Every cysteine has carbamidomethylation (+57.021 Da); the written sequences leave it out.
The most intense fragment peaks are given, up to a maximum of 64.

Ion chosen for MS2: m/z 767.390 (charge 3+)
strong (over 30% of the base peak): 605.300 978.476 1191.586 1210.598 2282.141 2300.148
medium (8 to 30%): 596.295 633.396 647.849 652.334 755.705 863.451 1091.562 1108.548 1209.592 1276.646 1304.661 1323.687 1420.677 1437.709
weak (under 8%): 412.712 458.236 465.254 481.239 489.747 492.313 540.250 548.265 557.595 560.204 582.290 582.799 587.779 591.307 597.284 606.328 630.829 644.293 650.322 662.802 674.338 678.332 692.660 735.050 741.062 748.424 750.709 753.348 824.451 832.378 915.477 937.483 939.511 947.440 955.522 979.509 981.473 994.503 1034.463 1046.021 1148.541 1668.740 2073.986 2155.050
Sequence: IITHPNFNGNTLDNDIM(+15.99)LIK via the M+1 peak, strong, 85% / something unlisted, very weak, 15%
Modifications: oxidation on M17
Chemical formula: C101H163N27O32S
Calculated mass: 2298.1678 Da
Matched intensity: 36%
Bonds covered: 7 of 19
Ion assignments: 1210.598 -> b11+ isotope | 605.300 -> b11++ | 1191.586 -> b11-H2O+ | 1304.661 -> b12-H2O+ | 1437.709 -> b13+ | 1108.548 -> b10+ | 596.295 -> b11-H2O++ | 1420.677 -> b13-NH3+ | 1209.592 -> b11+ | 633.396 -> y5+ | 937.483 -> b8+ | 994.503 -> b9+ | 748.424 -> y6+

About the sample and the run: The origin of the sample is Homo sapiens. Proteins were proteolysed with trypsin. Fragmentation by CID; spectra measured on timsTOF Pro.